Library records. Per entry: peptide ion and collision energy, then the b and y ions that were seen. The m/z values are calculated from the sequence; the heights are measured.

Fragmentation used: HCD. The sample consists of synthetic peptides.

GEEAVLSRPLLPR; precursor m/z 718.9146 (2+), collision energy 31
(561.361 | 100) <y10++>
(625.883 | 100) <y11++>
(387.151 | 67) <b4>
(595.393 | 67) <y5>
(187.071 | 33) <b2>
(272.172 | 33) <y2>

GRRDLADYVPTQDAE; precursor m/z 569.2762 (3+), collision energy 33
(523.773 | 100) <b9++>
(744.365 | 67) <b13++>
(392.707 | 43) <b7++>
(148.060 | 40) <y1>
(474.238 | 38) <b8++>
(622.823 | 20) <b11++>
(219.098 | 15) <y2>
(686.852 | 12) <b12++>
(779.884 | 8) <b14++>
(572.299 | 5) <b10++>
(784.406 | 5) <b7>
(660.284 | 3) <y6>
(243.133 | 2) <b4++>
(334.124 | 2) <y3>
(1046.538 | 2) <b9>
(947.469 | 1) <b8>

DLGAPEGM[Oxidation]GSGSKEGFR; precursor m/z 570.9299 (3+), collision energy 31
(677.806 | 100) <y13++>
(286.140 | 62) <b3>
(229.118 | 33) <b2>
(564.759 | 17) <y11++>
(741.836 | 17) <y15++>
(357.177 | 11) <b4>
(629.280 | 8) <y12++>
(924.453 | 8) <y9>
(379.209 | 7) <y3>
(175.119 | 5) <y1>
(780.400 | 5) <y7>
(1128.510 | 5) <y11>
(508.251 | 4) <y4>
(713.325 | 4) <y14++>
(536.248 | 3) <y10++>
(867.432 | 3) <y8>
(462.730 | 2) <y9++>
(602.269 | 2) <b13++>
(636.346 | 2) <y5>
(723.378 | 2) <y6>
(1071.489 | 1) <y10>
(1257.553 | 1) <y12>

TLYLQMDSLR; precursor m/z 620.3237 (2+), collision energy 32
(1025.508 | 100) <y8>
(749.361 | 78) <y6>
(862.445 | 71) <y7>
(215.139 | 55) <b2>
(621.302 | 38) <y5>
(378.202 | 24) <b3>
(375.235 | 21) <y3>
(490.262 | 15) <y4>
(175.119 | 11) <y1>
(288.203 | 3) <y2>
(491.286 | 3) <b4>
(375.184 | 2) <y6++>
(431.726 | 2) <y7++>
(513.258 | 2) <y8++>
(1138.593 | 1) <y9>

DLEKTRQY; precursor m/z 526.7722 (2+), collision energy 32
(824.426 | 100) <y6>
(695.383 | 99) <y5>
(567.289 | 91) <y4>
(229.118 | 50) <b2>
(469.259 | 40) <y7++>
(412.717 | 31) <y6++>
(348.195 | 21) <y5++>
(466.241 | 17) <y3>
(436.235 | 16) <b7++>
(182.081 | 8) <y1>
(743.405 | 8) <b6>
(358.161 | 7) <b3>
(372.206 | 7) <b6++>
(310.140 | 3) <y2>
(587.304 | 3) <b5>
(871.463 | 2) <b7>
(486.256 | 1) <b4>

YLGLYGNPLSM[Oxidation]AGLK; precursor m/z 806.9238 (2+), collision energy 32
(334.176 | 100) <b3>
(832.460 | 67) <y8>
(1003.524 | 45) <y10>
(277.155 | 42) <b2>
(1166.587 | 37) <y11>
(1336.693 | 19) <y13>
(622.323 | 18) <y6>
(447.260 | 11) <b4>
(946.503 | 11) <y9>
(388.255 | 9) <y4>
(535.291 | 8) <y5>
(317.218 | 7) <y3>
(416.733 | 6) <y8++>
(147.113 | 5) <y1>
(735.407 | 4) <y7>
(583.797 | 3) <y11++>
(1279.672 | 3) <y12>
(260.197 | 2) <y2>
(610.324 | 2) <b5>
(667.345 | 2) <b6>
(781.388 | 2) <b7>
(640.339 | 1) <y12++>